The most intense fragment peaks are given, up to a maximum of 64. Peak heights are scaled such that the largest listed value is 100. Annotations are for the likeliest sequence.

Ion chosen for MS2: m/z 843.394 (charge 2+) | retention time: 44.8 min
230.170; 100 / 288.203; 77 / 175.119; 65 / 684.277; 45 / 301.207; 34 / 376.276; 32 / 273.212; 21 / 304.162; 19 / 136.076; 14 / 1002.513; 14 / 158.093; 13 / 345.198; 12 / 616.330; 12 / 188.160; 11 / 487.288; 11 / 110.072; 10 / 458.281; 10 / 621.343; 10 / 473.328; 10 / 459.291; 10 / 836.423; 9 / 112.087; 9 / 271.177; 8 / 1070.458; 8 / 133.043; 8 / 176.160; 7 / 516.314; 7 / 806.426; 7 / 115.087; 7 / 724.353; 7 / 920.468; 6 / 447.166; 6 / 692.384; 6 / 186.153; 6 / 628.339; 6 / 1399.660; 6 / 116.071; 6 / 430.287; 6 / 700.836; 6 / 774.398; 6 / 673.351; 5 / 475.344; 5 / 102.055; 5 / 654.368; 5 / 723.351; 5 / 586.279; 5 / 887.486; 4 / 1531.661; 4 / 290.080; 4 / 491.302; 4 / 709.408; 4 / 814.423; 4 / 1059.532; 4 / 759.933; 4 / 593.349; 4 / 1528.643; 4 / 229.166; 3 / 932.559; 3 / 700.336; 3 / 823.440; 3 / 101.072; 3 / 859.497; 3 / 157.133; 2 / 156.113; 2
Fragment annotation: 175.119: y1+ +R, 304.162: y2+ +E, 684.277: y5+ +GYC(cam), 1070.458: y9+, 301.207: b1+ +(tmt)-A, 487.288: b2+ +W, 616.330: b3+ +E, 673.351: b4+ +G, 774.398: b5+ +T, 887.486: b6+ +L, 1002.513: b7+ +D, 1059.532: b8+ +G, 158.093: y1-NH3+, 447.166: y3-NH3+, 273.212: a1+, 459.291: a2+, 102.055: Imm-E, 112.087: Imm-R-NH3, 133.043: Imm-C(cam), 136.076: Imm-Y, 230.170: whole tag
Best match: (tmt)-AWEGTLDGYC(cam)ER
Match confidence: near certain
Other possibilities: -
Modified residues: a TMT 6/10/11-plex tag on the N-terminus and carbamidomethylation on C10
Calculated mass: 1684.7718 Da
Matched intensity: 54%
Bond coverage: 10 of 11
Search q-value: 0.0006
Observed mass: 1684.773 Da
Residues whose order the peaks leave open: Y9-C10

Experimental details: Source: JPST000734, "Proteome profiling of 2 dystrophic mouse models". Species of origin: Mus musculus. Recorded for this sample: strain: C57BL/6 background; material: tibialis anterior muscle; health: mixed: healthy and Duchenne muscular dystrophy models; time: 16 weeks of age; multiplexed genotypes: wild type, mdx, mdx52 (3 mice each); fraction: IEF fraction 24. The proteins had been digested by trypsin. How were the spectra acquired? On Q Exactive, using HCD.